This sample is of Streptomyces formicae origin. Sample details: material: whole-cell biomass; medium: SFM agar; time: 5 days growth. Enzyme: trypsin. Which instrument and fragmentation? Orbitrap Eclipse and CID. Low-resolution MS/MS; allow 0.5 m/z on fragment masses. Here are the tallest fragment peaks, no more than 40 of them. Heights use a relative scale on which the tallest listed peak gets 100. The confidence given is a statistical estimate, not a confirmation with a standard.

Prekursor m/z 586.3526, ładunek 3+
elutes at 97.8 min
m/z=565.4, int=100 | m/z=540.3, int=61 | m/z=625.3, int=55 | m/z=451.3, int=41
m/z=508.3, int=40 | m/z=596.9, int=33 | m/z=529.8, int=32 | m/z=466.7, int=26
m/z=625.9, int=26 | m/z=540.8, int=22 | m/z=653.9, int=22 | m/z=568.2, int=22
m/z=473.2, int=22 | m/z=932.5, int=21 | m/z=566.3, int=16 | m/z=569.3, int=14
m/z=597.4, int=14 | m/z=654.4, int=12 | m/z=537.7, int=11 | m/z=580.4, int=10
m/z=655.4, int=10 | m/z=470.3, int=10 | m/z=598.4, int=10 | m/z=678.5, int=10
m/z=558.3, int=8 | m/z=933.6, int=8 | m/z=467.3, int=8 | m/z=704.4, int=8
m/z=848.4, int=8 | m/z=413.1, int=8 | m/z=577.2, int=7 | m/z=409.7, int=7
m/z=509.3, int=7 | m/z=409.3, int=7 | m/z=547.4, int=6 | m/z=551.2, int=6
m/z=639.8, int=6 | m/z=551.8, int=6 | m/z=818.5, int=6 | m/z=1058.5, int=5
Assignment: (tmtpro)-AASGLLDFLGGK(tmtpro) - 0.99
Error: -1.2 ppm | Bond coverage: 7 of 11 | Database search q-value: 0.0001 | Protein's organism: Streptomyces formicae
Labelled peaks: 565.4: y3, 540.3: b8^2, 625.3: b10^2, 451.3: y1, 508.3: y2, 596.9: b9^2, 466.7: b7^2, 653.9: b11^2, 932.5: b7, 566.3: y3+i, 580.4: parent-H2O^3, 678.5: y4, 933.6: b7+i, 704.4: b5, 509.3: y2+i, 409.3: b6^2, 547.4: y3-H2O